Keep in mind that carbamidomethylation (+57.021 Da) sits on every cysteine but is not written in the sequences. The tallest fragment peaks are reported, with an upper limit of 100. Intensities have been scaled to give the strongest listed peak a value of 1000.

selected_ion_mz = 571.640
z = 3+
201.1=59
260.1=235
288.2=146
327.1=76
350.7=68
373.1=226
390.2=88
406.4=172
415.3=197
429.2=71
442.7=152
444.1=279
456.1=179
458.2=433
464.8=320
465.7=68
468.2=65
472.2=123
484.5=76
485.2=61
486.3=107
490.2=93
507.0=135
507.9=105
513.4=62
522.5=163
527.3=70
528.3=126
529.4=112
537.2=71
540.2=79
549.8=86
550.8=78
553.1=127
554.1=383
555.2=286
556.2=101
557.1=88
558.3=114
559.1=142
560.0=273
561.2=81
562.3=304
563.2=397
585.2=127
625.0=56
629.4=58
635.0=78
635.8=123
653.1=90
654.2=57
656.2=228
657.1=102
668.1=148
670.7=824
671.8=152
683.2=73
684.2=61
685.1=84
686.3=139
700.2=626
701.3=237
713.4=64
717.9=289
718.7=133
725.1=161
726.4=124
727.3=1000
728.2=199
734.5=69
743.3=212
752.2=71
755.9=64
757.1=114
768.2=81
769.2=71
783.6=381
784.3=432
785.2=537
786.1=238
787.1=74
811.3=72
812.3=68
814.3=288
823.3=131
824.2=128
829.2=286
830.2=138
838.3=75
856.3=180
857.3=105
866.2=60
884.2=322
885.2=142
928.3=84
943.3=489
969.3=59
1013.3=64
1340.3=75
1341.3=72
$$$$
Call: LNVEEAEVEQQAILK (0.99)
Mods: none | Molecular formula: C74H125N19O27 | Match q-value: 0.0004 | Observed mass: 1711.898 Da
Fragment ions: 260.1 y2, 327.1 b3, 350.7 y6^2, 373.1 y3, 415.3 y7^2, 442.7 b8^2, 444.1 y4, 464.8 y8^2, 507.0 b9^2, 562.3 b10-H2O^2, 585.2 b5, 629.4 y11^2, 656.2 b6, 657.1 b6 13C, 670.7 b12^2, 683.2 y6-NH3, 700.2 y6, 701.3 y6 13C, 727.3 b13^2, 743.3 y13^2, 784.3 b14^2, 785.2 b7, 786.1 b7 13C, 811.3 y7-H2O, 829.2 y7, 830.2 y7 13C, 866.2 b8-H2O, 884.2 b8, 885.2 b8 13C, 928.3 y8, 1013.3 b9

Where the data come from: Taxonomy: Ceratopteris richardii. Protease: trypsin. Data were collected on Orbitrap Fusion. Fragment masses are of low resolution, good to about 0.5 m/z.